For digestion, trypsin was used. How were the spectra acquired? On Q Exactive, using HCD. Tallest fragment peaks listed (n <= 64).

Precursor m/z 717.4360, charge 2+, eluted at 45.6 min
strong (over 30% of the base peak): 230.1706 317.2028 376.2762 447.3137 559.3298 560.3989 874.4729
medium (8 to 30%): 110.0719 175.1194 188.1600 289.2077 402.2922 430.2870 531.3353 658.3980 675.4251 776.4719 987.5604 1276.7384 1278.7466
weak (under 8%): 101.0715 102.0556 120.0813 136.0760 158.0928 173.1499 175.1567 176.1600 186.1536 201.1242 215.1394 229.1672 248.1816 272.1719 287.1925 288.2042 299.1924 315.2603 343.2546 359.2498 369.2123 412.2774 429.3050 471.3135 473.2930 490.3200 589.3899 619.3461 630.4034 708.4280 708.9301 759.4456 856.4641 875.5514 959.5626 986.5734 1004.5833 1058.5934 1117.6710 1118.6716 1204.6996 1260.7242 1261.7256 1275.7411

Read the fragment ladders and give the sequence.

For the precursor at m/z 717.4360 in charge state 2+, the neutral mass is 1432.857 Da.

y ladder (C-terminus first), start = water + proton (19.018):
y1 376.2762: +357.2584 = K(+229.16)
y2 447.3137: +71.0375 = A
y3 560.3989: +113.0852 = L/I
y4 675.4251: +115.0262 = a gap consistent with D
y5 776.4719: +101.0468 = T
y7 1004.5833: +228.1114 = a gap that could be D + L/I, or E + V, or M + P
y8 1117.6710: +113.0877 = L/I
The whole peptide (MH+) lies 316.19 above the last y ion, matching S with the terminal +229.16

b ladder as read from the N-terminus, with a proton (1.007) as the base:
b1 317.2028: +316.1955 = S with the terminal +229.16
b2 430.2870: +113.0842 = L/I
b3 559.3298: +129.0428 = E
b4 658.3980: +99.0682 = V
b5 759.4456: +101.0476 = T
b6 874.4729: +115.0273 = a gap consistent with D
b7 987.5604: +113.0875 = L/I
b8 1058.5934: +71.0330 = A
Subtract the last b ion from the whole peptide (MH+, less water): 357.26 = K(+229.16)

What the steps support is (+229.16)-SLEVT(115.0273 Da)LAK(+229.16); they leave the rest open. Read L as L or I.

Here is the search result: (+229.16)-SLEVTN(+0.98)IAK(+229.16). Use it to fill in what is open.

- N(+0.98): calculated 115.027, observed 115.0273
Its calculated mass is 1432.854 Da, and the precursor gives 1432.857.

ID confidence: confident
Peak identities:
  376.2762 y1
  447.3137 y2
  560.3989 y3
  675.4251 y4
  776.4719 y5
  1004.5833 y7
  1117.6710 y8
  317.2028 b1
  430.2870 b2
  559.3298 b3
  658.3980 b4
  759.4456 b5
  874.4729 b6
  987.5604 b7
  1058.5934 b8
  359.2498 y1-NH3
  429.3050 y2-H2O
  986.5734 y7-H2O
  412.2774 b2-H2O
  856.4641 b6-H2O
  289.2077 a1
  402.2922 a2
  531.3353 a3
  630.4034 a4
  959.5626 a7
  708.4280 prec-H2O 2+
  201.1242 int(VT)
  102.0556 E immonium
  230.1706 cleaved tag
  708.9301 prec-H2O 2+ isotope
  1118.6716 y8 isotope